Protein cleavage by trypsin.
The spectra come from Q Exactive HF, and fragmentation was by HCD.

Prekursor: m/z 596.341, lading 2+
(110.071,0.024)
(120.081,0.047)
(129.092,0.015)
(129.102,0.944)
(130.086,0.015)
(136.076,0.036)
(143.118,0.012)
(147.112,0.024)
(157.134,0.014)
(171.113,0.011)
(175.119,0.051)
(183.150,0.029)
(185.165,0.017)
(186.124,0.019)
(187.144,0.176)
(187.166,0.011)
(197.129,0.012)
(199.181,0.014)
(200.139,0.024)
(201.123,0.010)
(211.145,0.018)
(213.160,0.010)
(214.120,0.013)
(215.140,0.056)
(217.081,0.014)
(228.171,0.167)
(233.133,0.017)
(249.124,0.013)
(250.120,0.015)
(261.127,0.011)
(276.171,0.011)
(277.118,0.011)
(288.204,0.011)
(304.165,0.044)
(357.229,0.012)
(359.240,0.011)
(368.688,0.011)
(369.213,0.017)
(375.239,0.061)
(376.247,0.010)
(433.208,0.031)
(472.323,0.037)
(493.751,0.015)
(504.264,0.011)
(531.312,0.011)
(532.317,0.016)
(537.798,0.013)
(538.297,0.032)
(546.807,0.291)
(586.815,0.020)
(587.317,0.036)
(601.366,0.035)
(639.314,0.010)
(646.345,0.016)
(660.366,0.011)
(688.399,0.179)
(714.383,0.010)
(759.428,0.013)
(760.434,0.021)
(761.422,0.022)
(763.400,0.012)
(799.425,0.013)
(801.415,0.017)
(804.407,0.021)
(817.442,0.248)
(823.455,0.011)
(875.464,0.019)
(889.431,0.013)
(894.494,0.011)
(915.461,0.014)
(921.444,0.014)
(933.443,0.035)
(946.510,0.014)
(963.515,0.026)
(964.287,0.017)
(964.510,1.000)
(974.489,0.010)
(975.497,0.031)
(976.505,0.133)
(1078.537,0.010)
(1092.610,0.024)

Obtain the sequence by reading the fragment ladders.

Precursor m/z = 596.341, charge = 2+, neutral mass = 1190.667 Da.

The y ladder begins at 19.018 (water plus a proton) and is read from the C-terminus:
y1 175.119: +156.101 = R
y2 288.204: +113.085 = L/I
y3 359.240: +71.036 = A
y4 472.323: +113.083 = L/I
y5 601.366: +129.043 = E
y6 688.399: +87.033 = S
y7 817.442: +129.043 = E
y8 964.510: +147.068 = F
y9 1092.610: +128.100 = K
Whole peptide (MH+) minus the last y ion: 99.06 = V

b series, N-terminal end first, starting from the mass of a proton (1.007):
b2 228.171: +227.164 = a gap that fits K + V (order open)
b3 375.239: +147.068 = F

Calculated mass 1190.666 Da; matched peptide VKFESELAIR. The mass differences alone cannot distinguish L from I.

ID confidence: almost certain
Fragment annotation: immonium F 120.081 | y1 175.119 | b2-NH3 211.145 | int ES 217.081 | b2 228.171 | int FE-CO 249.124 | int KF 276.171 | int FE 277.118 | y2 288.204 | b3-H2O 357.229 | y3 359.240 | b3 375.239 | y4 472.323 | y9-H2O^2 537.798 | y9-NH3^2 538.297 | y9^2 546.807 | y5 601.366 | y6 688.399 | y7-H2O 799.425 | y7 817.442 | y8 964.510 | y9 1092.610